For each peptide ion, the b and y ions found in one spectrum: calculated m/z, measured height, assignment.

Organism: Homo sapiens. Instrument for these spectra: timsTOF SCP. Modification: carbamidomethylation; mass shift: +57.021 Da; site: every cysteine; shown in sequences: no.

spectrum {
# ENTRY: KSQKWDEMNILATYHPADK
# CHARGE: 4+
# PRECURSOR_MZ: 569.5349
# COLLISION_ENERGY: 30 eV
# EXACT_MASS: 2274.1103
• 215.618 → 27 y4 2+;
• 262.140 → 25 y2;
• 333.177 → 30 y3;
• 344.193 → 8 b3;
• 387.201 → 29 b6 2+;
• 416.203 → 47 y7 2+;
• 430.230 → 100 y4;
• 451.722 → 41 y8 2+;
• 472.288 → 13 b4;
• 508.264 → 35 y9 2+;
• 517.242 → 28 b8 2+;
• 567.289 → 32 y5;
• 574.264 → 16 b9 2+;
• 621.828 → 25 y11 2+;
• 630.806 → 35 b10 2+;
• 658.367 → 23 b5;
• 687.348 → 6 y12 2+;
• 730.352 → 17 y6;
• 773.390 → 42 b13 2+;
• 773.394 → 11 b6;
• 809.383 → 34 y14 2+;
• 831.400 → 32 y7;
• 902.422 → 22 y15 2+;
• 902.437 → 27 y8;
• 1015.521 → 21 y9;
• 1033.477 → 23 b8;
• 1147.520 → 15 b9
}

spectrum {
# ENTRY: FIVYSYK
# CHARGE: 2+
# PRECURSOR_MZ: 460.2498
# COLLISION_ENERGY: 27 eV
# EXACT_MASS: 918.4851
• 261.160 → 39 b2;
• 310.176 → 38 y2;
• 360.228 → 26 b3;
• 397.208 → 28 y3;
• 560.271 → 56 y4;
• 659.340 → 100 y5;
• 772.424 → 32 y6
}

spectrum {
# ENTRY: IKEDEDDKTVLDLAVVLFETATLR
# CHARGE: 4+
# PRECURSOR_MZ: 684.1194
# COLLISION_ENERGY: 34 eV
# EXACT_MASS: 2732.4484
• 242.186 → 18 b2;
• 288.203 → 15 y2;
• 389.251 → 16 y3;
• 419.227 → 22 y7 2+;
• 460.288 → 46 y4;
• 475.769 → 38 y8 2+;
• 486.256 → 16 b4;
• 525.303 → 28 y9 2+;
• 561.336 → 99 y5;
• 615.298 → 43 b5;
• 643.827 → 26 b11 2+;
• 690.378 → 100 y6;
• 701.341 → 48 b12 2+;
• 730.325 → 26 b6;
• 757.883 → 71 b13 2+;
• 793.401 → 41 b14 2+;
• 837.446 → 89 y7;
• 842.936 → 91 b15 2+;
• 845.352 → 12 b7;
• 892.470 → 58 b16 2+;
• 950.531 → 6 y8;
• 973.447 → 16 b8;
• 1049.599 → 23 y9;
• 1074.495 → 18 b9;
• 1173.563 → 17 b10
}

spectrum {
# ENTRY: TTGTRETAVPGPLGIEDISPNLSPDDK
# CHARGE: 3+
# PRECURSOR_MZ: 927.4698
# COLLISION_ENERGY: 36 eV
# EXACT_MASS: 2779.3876
• 443.219 → 43 y8 2+;
• 474.219 → 98 y4;
• 536.275 → 57 b11 2+;
• 561.251 → 73 y5;
• 641.344 → 59 b13 2+;
• 665.312 → 73 y12 2+;
• 669.854 → 93 b14 2+;
• 674.336 → 39 y6;
• 721.854 → 62 y13 2+;
• 726.396 → 47 b15 2+;
• 750.365 → 100 y14 2+;
• 788.378 → 53 y7;
• 790.918 → 43 b16 2+;
• 818.400 → 43 b8;
• 848.431 → 47 b17 2+;
• 855.433 → 60 y16 2+;
• 885.431 → 41 y8;
• 904.973 → 37 b18 2+;
• 917.469 → 69 b9;
• 932.470 → 36 y18 2+;
• 948.489 → 59 b19 2+;
• 972.463 → 33 y9;
• 982.005 → 31 y19 2+;
• 1071.543 → 51 b11;
• 1085.547 → 7 y10;
• 1110.579 → 35 b22 2+;
• 1154.095 → 53 b23 2+;
• 1200.574 → 33 y11;
• 1210.619 → 35 y23 2+;
• 1329.617 → 20 y12;
• 1499.722 → 54 y14
}

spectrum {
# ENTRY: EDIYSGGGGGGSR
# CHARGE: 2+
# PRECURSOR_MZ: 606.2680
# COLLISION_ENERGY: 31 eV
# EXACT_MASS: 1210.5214
• 245.077 → 14 b2;
• 319.172 → 28 y3;
• 358.161 → 58 b3;
• 376.194 → 17 y4;
• 433.215 → 15 y5;
• 490.237 → 12 y6;
• 521.224 → 27 b4;
• 547.258 → 25 y7;
• 604.280 → 50 y8;
• 608.256 → 15 b5;
• 665.278 → 12 b6;
• 691.312 → 100 y9;
• 779.321 → 10 b8;
• 854.375 → 24 y10;
• 967.459 → 13 y11;
• 1082.486 → 1 y12
}

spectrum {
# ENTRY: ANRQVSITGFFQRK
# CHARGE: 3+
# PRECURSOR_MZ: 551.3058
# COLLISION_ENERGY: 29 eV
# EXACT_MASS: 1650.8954
• 391.719 → 68 y6 2+;
• 431.272 → 31 y3;
• 470.247 → 39 b4;
• 498.785 → 80 y8 2+;
• 542.301 → 100 y9 2+;
• 569.315 → 49 b5;
• 578.341 → 54 y4;
• 656.347 → 59 b6;
• 675.352 → 77 b12 2+;
• 725.409 → 33 y5;
• 753.402 → 7 b13 2+;
• 769.432 → 51 b7;
• 782.431 → 32 y6;
• 883.478 → 27 y7;
• 996.562 → 38 y8;
• 1083.595 → 32 y9
}

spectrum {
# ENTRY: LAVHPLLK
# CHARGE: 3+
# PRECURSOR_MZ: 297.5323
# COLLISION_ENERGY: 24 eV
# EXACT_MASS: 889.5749
• 260.197 → 88 y2;
• 373.281 → 66 y3;
• 470.334 → 100 y4;
• 518.309 → 94 b5;
• 607.393 → 68 y5;
• 706.461 → 25 y6
}

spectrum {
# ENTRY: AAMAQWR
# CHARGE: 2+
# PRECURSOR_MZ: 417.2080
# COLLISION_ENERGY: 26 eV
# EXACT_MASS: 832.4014
• 345.159 → 32 b4;
• 489.257 → 46 y3;
• 560.294 → 100 y4;
• 691.334 → 54 y5;
• 762.372 → 59 y6
}